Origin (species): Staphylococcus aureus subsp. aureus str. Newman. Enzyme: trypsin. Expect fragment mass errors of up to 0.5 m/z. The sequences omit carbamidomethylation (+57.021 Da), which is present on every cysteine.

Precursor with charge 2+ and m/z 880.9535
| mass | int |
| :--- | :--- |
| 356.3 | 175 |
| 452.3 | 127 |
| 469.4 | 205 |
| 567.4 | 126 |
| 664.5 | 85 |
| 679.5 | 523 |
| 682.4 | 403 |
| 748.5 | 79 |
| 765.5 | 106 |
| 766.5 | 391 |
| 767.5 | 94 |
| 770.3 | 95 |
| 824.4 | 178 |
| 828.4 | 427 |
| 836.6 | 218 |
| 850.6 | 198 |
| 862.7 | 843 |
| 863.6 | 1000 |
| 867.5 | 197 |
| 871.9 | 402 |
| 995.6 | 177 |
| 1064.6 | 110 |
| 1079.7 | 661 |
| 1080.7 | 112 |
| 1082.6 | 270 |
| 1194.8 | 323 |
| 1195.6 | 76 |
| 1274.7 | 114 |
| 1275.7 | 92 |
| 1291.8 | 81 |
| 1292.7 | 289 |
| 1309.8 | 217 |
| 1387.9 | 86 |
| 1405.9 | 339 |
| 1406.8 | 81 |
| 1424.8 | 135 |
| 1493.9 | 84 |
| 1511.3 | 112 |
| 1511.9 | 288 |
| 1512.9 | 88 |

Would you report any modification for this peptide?
Yes. Modification list: a heavy SILAC label on K2 and a heavy SILAC label on K16.

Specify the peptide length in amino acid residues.
It contains 16 residues.

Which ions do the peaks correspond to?
y3+ +SNK(+8) (356.3); y4+ +L (469.4); y6+ +PI (679.5); y7+ +S (766.5); y10+ +GQQ (1079.7); y11+ +D (1194.8); y12+ +D (1309.8); y13+ +D (1424.8); y14+ +S (1511.9); b4+ (452.3); b5+ +D (567.4); b6+ +D (682.4); b8+ +GQ (867.5); b9+ +Q (995.6); b10+ +S (1082.6); b12+ +PI (1292.7); b13+ +L (1405.9); y7-H2O+ (748.5); y12-H2O+ (1291.8); b6-H2O+ (664.5); b8-NH3+ (850.6); b10-H2O+ (1064.6); b12-H2O+ (1274.7); precursor-H2O++ (871.9); y7+ M+1 (767.5); y10+ M+1 (1080.7); y11+ M+1 (1195.6); b12-H2O+ M+1 (1275.7); y14+ M+1 (1512.9)

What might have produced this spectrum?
{"LK(+8)SDDDGQQSPILSNK(+8)": "very high"}